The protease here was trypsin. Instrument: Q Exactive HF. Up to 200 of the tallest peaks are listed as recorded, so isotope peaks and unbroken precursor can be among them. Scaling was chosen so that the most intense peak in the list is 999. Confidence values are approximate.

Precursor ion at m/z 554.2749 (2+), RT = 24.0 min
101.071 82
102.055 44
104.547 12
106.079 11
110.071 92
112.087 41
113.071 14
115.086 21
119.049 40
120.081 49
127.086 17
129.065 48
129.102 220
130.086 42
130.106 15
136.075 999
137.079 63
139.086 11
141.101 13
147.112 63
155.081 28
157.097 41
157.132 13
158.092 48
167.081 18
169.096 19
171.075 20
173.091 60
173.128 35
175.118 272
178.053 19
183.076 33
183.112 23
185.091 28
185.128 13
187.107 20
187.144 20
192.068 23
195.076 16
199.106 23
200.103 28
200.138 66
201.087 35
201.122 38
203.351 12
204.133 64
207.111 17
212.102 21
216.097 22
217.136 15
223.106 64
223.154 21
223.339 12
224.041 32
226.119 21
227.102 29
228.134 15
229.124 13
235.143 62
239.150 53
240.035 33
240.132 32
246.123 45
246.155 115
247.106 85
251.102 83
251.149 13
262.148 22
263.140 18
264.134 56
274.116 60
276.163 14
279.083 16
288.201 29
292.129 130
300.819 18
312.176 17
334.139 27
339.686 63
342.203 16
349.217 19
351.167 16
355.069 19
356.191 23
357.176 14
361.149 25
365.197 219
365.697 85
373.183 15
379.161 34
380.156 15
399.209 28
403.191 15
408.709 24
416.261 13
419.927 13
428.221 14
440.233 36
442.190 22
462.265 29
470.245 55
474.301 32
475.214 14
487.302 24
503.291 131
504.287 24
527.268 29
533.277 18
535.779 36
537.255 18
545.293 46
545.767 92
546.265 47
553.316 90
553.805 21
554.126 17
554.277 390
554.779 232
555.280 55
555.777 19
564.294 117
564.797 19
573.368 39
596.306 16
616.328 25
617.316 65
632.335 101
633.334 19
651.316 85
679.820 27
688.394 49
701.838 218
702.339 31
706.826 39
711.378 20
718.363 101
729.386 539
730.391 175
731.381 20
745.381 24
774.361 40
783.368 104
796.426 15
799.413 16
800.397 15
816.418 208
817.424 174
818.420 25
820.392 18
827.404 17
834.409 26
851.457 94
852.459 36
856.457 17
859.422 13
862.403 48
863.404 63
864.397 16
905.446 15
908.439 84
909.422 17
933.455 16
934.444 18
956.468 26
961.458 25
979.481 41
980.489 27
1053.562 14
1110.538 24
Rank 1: GAYSPESQIR [very strong, 99%]
Calculated mass: 1106.5356 Da; Cleavages seen: 8 of 9; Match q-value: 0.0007; Order not shown by the fragments: G1-A2
Annotated peaks: 175.118 y1 | 288.201 y2 | 416.261 y3 | 503.291 y4 | 632.335 y5 | 729.386 y6 | 365.197 y6²⁺ | 816.418 y7 | 408.709 y7²⁺ | 979.481 y8 | 129.065 b2 | 292.129 b3 | 379.161 b4 | 158.092 y1-NH3 | 711.378 y6-H2O | 356.191 y6-H2O²⁺ | 274.116 b3-H2O | 361.149 b4-H2O | 101.071 a2 | 264.134 a3 | 351.167 a4 | 554.277 prec²⁺ | 157.097 internal SP-CO | 167.081 internal SP-H2O | 185.091 internal SP | 199.106 internal PE-CO | 216.097 internal SQ | 223.106 internal YS-CO | 227.102 internal PE | 251.102 internal YS | 442.190 internal PESQ | 102.055 immonium E | 112.087 immonium R-NH3 | 136.075 immonium Y | 137.079 immonium Y iso1 | 365.697 y6²⁺ iso1 | 554.779 prec²⁺ iso1 | 555.280 prec²⁺ iso2 | 555.777 prec²⁺ iso3 | 633.334 y5 iso1 | 730.391 y6 iso1 | 817.424 y7 iso1 | 818.420 y7 iso2 | 980.489 y8 iso1